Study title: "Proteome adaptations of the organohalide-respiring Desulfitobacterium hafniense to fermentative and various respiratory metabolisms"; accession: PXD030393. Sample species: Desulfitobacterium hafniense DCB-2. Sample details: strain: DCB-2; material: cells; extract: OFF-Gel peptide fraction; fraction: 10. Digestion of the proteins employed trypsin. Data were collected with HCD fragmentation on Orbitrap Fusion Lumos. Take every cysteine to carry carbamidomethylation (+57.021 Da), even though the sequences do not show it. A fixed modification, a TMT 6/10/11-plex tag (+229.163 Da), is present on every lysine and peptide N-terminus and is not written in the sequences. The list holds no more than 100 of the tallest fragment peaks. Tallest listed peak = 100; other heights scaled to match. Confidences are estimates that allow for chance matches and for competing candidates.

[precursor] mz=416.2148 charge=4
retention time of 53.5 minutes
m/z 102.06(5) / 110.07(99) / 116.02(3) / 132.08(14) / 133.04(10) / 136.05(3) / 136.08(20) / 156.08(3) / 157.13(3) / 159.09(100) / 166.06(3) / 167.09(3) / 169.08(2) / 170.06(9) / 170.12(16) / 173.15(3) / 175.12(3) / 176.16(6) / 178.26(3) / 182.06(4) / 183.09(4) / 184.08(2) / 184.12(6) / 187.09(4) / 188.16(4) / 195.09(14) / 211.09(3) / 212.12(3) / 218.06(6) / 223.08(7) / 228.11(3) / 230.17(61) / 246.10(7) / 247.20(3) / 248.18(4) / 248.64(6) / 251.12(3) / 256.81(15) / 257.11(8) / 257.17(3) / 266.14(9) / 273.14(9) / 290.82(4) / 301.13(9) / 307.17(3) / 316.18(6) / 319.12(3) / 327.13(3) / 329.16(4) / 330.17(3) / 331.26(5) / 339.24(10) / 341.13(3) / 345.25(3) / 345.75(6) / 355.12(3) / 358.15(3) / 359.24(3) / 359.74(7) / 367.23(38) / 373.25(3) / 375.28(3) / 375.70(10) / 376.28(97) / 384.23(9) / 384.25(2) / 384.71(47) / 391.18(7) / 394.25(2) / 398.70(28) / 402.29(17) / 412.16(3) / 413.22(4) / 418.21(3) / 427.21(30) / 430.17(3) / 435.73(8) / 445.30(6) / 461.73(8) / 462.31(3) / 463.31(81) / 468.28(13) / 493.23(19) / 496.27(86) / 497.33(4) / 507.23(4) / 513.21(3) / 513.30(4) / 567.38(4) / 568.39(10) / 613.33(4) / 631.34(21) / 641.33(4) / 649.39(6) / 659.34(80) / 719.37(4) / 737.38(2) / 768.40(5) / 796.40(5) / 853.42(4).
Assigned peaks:
y1 +K	376.28
y2 +S	463.31
y3 +W	649.39
b1 +H	367.23
b1++	184.12
b2 +E	496.27
b2++	248.64
b3 +Y	659.34
b3++	330.17
b4 +H	796.40
b4++	398.70
b4+++	266.14
b5 +G	853.42
b5++	427.21
b6++ +C	507.23
y2-H2O	445.30
b3-H2O	641.33
b5-H2O++	418.21
a1	339.24
a2	468.28
a3	631.34
a4	768.40
internal HG-CO	167.09
internal HG	195.09
internal GC	218.06
internal YH-CO	273.14
internal YH	301.13
internal HGC	355.12
internal YHG	358.15
internal EYH-H2O	412.16
internal EYH	430.17
imm(E)	102.06
imm(H)	110.07
imm(C(cam))	133.04
imm(Y)	136.08
imm(W)	159.09
whole tag	230.17
Proposed sequence: HEYHGCWSK, almost certain, 99%
Modifications: only the fixed ones | Calculated mass: 1660.8186 Da | Precursor mass error: +6.9 ppm | Bond coverage: 8 of 8 | From protein: Endoribonuclease YoeB (Dhaf_2605, B8FVC3) | Residues: 50-58 | Observed mass: 1660.830 Da | Order taken from the database: none